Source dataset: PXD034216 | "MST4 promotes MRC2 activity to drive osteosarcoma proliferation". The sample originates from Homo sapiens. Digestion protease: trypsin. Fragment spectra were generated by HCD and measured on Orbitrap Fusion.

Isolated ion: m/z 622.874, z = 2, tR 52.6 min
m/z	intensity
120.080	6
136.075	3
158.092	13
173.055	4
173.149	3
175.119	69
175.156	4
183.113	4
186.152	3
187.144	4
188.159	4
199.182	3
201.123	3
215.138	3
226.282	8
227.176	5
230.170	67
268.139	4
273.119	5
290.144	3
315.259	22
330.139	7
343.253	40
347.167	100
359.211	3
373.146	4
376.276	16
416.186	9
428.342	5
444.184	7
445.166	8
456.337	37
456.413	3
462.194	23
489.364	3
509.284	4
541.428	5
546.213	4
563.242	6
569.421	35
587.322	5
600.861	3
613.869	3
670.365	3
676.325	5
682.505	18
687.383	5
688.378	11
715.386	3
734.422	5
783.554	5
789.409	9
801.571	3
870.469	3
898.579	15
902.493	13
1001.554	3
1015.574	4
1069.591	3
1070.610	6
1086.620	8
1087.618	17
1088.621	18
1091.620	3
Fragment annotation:
- y1 +R, 175.119
- y2 +D, 290.144
- y3 +G, 347.167
- y4 +N(deam), 462.194
- y5 +T, 563.242
- y6 +L, 676.325
- y7 +L, 789.409
- y8 +L, 902.493
- b1 +(tmt)-L, 343.253
- b2 +L, 456.337
- b3 +L, 569.421
- b4 +L, 682.505
- b5 +T, 783.554
- b6 +N(deam), 898.579
- y1-NH3, 158.092
- y2-NH3, 273.119
- y3-NH3, 330.139
- y4-H2O, 444.184
- y4-NH3, 445.166
- y5-NH3, 546.213
- a1, 315.259
- a2, 428.342
- a3, 541.428
- prec-H2O²⁺, 613.869
- int N(deam)G, 173.055
- int LT-CO, 187.144
- int LL-CO, 199.182
- int LT, 215.138
- int LL, 227.176
- cleaved tag, 230.170
Hits: {"(tmt)-LLLLTN(deam)GDR": "very strong"}
Modifications: a TMT 6/10/11-plex tag on the N-terminus and deamidation on N6 | Chemical formula: C52[13C]4H98N13[15N]O17 | Matched intensity: 74% | Bonds covered: 8 of 8 | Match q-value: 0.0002